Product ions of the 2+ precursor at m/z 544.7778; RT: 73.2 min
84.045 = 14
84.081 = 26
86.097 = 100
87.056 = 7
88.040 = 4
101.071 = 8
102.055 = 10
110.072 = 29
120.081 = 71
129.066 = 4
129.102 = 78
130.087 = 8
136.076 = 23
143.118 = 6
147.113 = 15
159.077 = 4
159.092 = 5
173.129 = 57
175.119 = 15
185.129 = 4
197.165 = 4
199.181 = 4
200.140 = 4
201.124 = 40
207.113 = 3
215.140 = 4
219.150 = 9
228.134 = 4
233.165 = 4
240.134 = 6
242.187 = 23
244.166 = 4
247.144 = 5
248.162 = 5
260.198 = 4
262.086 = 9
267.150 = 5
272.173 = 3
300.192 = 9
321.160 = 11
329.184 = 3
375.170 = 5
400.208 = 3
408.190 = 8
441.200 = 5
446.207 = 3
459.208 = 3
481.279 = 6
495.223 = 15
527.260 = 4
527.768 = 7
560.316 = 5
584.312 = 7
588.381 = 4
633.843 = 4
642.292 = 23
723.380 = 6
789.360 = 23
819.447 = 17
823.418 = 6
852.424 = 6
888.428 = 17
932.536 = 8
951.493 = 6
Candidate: SIVFFSSC(pam)K
How sure: firm
Share of listed intensity explained: 62%
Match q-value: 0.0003
Protein's organism: Homo sapiens
Order taken from the database: S1-I2
Ion assignments:
147.113: y1
321.160: y2
408.190: y3
495.223: y4
642.292: y5
789.360: y6
888.428: y7
201.124: b2
300.192: b3
129.102: y1-H2O
130.087: y1-NH3
173.129: a2
219.150: int VF-CO
247.144: int VF
262.086: int SC(pam)
84.081: imm. K-NH3
86.097: imm. L/I
120.081: imm. F

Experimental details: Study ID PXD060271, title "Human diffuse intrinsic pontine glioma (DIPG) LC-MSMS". The origin of the sample is Homo sapiens. The protein sample was treated with trypsin for digestion. Instrument = Q Exactive HF; fragmentation = HCD.